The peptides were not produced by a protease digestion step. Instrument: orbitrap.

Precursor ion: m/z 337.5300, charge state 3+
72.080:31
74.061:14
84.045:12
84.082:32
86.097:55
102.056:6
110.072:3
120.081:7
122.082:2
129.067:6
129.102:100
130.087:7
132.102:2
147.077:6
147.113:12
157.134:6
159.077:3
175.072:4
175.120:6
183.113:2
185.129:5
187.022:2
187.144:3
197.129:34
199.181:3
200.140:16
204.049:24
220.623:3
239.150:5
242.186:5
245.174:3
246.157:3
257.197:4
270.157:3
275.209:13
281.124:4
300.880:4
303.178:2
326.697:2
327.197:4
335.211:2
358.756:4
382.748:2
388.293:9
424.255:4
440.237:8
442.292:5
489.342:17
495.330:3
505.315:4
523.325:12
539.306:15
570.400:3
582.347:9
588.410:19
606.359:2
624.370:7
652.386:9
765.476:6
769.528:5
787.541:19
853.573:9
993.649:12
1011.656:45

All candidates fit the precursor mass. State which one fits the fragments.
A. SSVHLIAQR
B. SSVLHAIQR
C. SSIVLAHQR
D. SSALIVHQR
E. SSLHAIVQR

D (SSALIVHQR). b and y ions with a match: 3 for A, 3 for B, 5 for C, 10 for D and 3 for E.

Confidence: secure, 99%
What each peak is:
  72.080 V immonium
  84.045 Q-NH3 immonium
  86.097 L/I immonium
  110.072 H immonium
  147.077 a2
  175.072 b2
  175.120 y1
  220.623 y3++
  270.157 y4++
  303.178 y2
  326.697 y5++
  440.237 y3
  539.306 y4
  652.386 y5
  765.476 y6